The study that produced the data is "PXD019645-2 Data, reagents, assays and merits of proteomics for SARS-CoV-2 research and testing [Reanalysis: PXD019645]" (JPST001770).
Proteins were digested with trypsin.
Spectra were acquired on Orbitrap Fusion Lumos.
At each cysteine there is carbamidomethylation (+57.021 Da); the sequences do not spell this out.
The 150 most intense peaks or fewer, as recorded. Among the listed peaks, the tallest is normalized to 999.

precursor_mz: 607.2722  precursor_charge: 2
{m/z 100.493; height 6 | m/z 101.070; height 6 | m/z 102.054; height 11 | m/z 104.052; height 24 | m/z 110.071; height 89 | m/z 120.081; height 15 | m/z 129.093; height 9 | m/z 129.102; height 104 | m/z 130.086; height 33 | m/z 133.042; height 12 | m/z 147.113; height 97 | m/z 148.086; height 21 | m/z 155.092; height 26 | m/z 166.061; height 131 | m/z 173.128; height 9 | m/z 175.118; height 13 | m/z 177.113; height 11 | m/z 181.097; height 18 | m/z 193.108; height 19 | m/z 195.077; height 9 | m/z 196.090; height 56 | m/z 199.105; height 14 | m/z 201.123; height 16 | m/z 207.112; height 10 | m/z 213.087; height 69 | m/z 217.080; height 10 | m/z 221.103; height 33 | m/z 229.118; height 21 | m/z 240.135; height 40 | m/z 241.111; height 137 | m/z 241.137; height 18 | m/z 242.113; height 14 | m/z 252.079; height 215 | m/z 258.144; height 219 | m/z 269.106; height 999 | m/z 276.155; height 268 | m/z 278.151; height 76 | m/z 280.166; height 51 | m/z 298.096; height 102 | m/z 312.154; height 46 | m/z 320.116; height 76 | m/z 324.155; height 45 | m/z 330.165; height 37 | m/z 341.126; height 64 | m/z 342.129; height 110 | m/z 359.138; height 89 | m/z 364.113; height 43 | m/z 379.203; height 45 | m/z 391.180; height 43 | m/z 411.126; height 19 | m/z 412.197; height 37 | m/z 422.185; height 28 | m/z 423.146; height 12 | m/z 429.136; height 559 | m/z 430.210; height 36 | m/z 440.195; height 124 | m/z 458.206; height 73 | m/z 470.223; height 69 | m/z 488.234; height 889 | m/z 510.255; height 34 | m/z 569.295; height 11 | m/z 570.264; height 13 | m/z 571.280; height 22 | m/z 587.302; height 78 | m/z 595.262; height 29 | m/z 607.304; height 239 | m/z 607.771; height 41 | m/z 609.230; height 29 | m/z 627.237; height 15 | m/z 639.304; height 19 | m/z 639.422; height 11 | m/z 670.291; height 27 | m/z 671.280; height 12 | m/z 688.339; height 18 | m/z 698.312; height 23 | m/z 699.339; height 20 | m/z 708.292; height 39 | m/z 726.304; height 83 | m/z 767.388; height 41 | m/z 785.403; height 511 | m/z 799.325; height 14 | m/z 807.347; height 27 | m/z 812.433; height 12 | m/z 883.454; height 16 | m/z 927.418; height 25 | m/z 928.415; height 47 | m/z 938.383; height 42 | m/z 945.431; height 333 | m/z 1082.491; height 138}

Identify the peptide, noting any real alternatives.
MHCPTVPDEK 99%

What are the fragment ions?
mz,ion
102.054,Imm-E
104.052,Imm-M
110.071,Imm-H
129.102,y1-H2O
130.086,y1-NH3
133.042,Imm-C(cam)
147.113,y1
173.128,internal-TV-CO
181.097,internal-PT-H2O
199.105,internal-PT
201.123,internal-TV
213.087,internal-PD
241.111,a2
242.113,a2 13C
258.144,y2-H2O
269.106,b2
276.155,y2
298.096,internal-HC
312.154,internal-VPD
341.126,internal-CPT-H2O
342.129,internal-PDE
359.138,internal-CPT
391.180,y3
411.126,b3-H2O
429.136,b3
458.206,internal-CPTV
470.223,y4-H2O
488.234,y4
510.255,internal-PTVPD
569.295,y5-H2O
587.302,y5
609.230,b5-H2O
627.237,b5
698.312,a6
708.292,b6-H2O
726.304,b6
767.388,y7-H2O
785.403,y7
927.418,y8-H2O
938.383,b8
945.431,y8
1082.491,y9

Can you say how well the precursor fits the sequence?
Error in ppm: +2.6 (calculated m/z 607.2706).